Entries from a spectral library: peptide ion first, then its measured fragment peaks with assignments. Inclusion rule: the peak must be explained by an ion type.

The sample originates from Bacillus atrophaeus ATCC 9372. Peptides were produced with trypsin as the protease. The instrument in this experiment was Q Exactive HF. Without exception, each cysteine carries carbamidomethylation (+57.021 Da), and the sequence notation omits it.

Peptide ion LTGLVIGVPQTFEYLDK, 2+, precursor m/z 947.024
[136.076,2] (Imm-Y)
[143.118,2] (int(GL-CO))
[147.112,3] (y1)
[171.112,2] (int(GL))
[185.165,3] (int(LV-CO))
[187.144,3] (a2)
[197.128,4] (b2-H2O)
[213.159,5] (int(LV))
[215.139,7] (b2)
[226.119,5] (int(PQ))
[244.166,2] (a3)
[254.149,21] (b3-H2O)
[262.139,4] (y2)
[270.180,11] (int(GLV))
[272.160,26] (b3)
[309.157,3] (int(PQT-H2O))
[327.166,5] (int(PQT))
[357.249,22] (a4)
[367.234,3] (b4-H2O)
[369.251,2] (int(VIGV))
[371.228,25] (int(TGLV))
[375.223,3] (y3)
[383.265,5] (int(GLVI))
[385.244,19] (b4)
[456.317,14] (a5)
[466.301,10] (b5-H2O)
[474.237,3] (int(PQTF))
[484.312,21] (b5)
[538.288,10] (y4)
[569.403,2] (a6)
[570.782,3] (y9 2+)
[579.385,3] (b6-H2O)
[597.396,3] (b6)
[603.275,7] (int(PQTFE))
[626.426,3] (a7)
[636.410,4] (b7-H2O)
[654.420,6] (b7)
[667.329,6] (y5)
[725.486,2] (a8)
[735.477,4] (b8-H2O)
[753.489,3] (b8)
[766.339,9] (int(PQTFEY))
[814.396,7] (y6)
[915.446,8] (y7)
[1043.506,2] (y8)
[1122.544,5] (y9-H2O)
[1140.556,100] (y9)
[1239.623,9] (y10)
[1296.646,43] (y11)
[1409.730,31] (y12)
[1508.806,11] (y13)
Certainty: 0.99

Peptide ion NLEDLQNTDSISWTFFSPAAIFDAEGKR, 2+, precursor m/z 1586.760
[228.133,12] (b2)
[340.149,4] (b3-NH3)
[357.177,11] (b3)
[358.161,4] (int(LED))
[360.234,30] (y3)
[455.178,4] (b4-NH3)
[459.182,6] (int(QNTD))
[472.201,20] (b4)
[486.220,4] (int(EDLQ))
[489.281,10] (y4)
[557.290,7] (a5)
[560.314,72] (y5)
[567.278,4] (b5-H2O)
[568.261,7] (b5-NH3)
[585.287,16] (b5)
[675.342,16] (y6)
[695.328,4] (b6-H2O)
[696.315,7] (b6-NH3)
[713.345,16] (b6)
[810.361,5] (b7-NH3)
[822.407,40] (y7)
[827.386,10] (b7)
[911.404,8] (b8-NH3)
[928.432,9] (b8)
[935.495,22] (y8)
[1006.531,22] (y9)
[1026.436,6] (b9-NH3)
[1043.463,11] (b9)
[1112.496,10] (b10-H2O)
[1113.467,8] (b10-NH3)
[1130.489,8] (b10)
[1157.602,4] (y11-NH3)
[1174.618,100] (y11)
[1225.580,13] (b11-H2O)
[1226.564,12] (b11-NH3)
[1261.652,78] (y12)
[1286.113,5] (y23-NH3 2+)
[1312.592,6] (b12-H2O)
[1313.571,5] (b12-NH3)
[1330.598,5] (b12)
[1351.161,13] (y24 2+)
[1555.787,50] (y14)
[1577.753,12] (prec-H2O 2+)
[1578.236,36] (prec-NH3 2+)
[1599.725,4] (b14-H2O)
[1638.808,6] (y15-H2O)
[1656.834,59] (y15)
[1842.921,35] (y16)
[1894.844,5] (b16-NH3)
[1911.890,6] (b16)
[1912.912,8] (y17-NH3)
[1929.955,78] (y17)
[2043.027,14] (y18)
[2346.108,10] (y21)
Certainty: 0.99